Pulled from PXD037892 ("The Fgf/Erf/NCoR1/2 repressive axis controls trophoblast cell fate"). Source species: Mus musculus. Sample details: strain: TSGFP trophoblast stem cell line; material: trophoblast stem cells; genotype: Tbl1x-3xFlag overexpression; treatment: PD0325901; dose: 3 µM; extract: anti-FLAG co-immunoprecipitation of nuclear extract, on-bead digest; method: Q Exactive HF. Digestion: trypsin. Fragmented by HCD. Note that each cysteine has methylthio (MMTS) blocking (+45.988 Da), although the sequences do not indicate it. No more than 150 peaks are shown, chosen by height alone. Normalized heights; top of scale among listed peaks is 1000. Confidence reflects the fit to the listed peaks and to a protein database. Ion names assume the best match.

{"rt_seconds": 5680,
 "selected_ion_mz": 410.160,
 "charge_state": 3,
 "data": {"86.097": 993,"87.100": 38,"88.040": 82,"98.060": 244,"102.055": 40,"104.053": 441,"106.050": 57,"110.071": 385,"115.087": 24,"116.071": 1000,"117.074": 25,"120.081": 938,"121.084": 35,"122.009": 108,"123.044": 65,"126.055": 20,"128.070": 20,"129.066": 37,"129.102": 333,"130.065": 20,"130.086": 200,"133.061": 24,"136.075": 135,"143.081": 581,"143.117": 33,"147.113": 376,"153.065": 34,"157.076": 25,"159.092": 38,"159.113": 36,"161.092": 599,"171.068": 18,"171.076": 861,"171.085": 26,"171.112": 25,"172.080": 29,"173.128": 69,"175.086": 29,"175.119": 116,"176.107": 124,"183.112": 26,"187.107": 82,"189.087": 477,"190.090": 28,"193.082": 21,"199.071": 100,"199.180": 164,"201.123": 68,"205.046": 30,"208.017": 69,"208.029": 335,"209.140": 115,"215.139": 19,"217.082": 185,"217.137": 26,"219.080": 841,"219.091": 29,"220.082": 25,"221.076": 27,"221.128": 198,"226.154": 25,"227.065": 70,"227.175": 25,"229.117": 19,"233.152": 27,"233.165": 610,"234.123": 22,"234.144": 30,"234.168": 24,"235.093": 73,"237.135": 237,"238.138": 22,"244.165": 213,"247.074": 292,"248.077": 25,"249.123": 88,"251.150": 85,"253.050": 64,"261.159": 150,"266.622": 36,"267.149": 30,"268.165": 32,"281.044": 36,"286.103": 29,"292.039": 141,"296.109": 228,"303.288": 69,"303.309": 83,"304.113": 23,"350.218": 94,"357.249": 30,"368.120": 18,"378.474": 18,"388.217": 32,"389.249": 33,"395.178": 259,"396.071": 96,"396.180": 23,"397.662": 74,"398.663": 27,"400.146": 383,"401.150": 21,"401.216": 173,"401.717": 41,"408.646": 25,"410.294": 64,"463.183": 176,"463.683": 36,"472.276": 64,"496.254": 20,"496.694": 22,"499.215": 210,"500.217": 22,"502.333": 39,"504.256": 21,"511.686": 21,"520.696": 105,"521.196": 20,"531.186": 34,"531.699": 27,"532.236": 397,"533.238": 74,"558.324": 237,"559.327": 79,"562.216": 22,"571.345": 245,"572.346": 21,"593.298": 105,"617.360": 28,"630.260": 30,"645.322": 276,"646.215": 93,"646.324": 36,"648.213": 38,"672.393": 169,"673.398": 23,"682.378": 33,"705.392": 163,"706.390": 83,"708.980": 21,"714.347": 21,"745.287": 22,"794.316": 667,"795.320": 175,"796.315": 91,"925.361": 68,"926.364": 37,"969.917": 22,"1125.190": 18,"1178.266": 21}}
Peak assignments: 86.097 immonium L/I, 87.100 immonium L/I+i, 88.040 immonium D, 104.053 immonium M, 110.071 immonium H, 129.102 y1-H2O, 130.086 y1-NH3, 147.113 y1, 161.092 a2, 171.076 b2-H2O, 172.080 b2-H2O+i, 189.087 b2, 190.090 b2+i, 266.622 y4^2, 286.103 b3-H2O, 296.109 y2, 304.113 b3, 350.218 int(IHV), 395.178 y3, 396.071 int(DMC), 396.180 y3+i, 397.662 y6^2, 400.146 int(CIH), 401.150 int(CIH)+i, 463.183 y7^2, 463.683 y7^2+i, 499.215 int(CIHV), 500.217 int(CIHV)+i, 511.686 y8-H2O^2, 520.696 y8^2, 521.196 y8^2+i, 531.186 int(MCIH), 532.236 y4, 533.238 y4+i, 562.216 y9-H2O^2, 645.322 y5, 646.324 y5+i, 794.316 y6, 795.320 y6+i, 925.361 y7, 926.364 y7+i
Best candidate: STDMCIHVCK
Probability correct: 99%
PTMs: only the fixed ones; Formula: C47H81N13O15S5; Monoisotopic mass: 1227.4579 Da; Backbone bonds with an ion: 8 of 9; From protein: F-box-like/WD repeat-containing protein TBL1XR1 (Tbl1xr1, Q8BHJ5); Precursor neutral mass: 1227.458 Da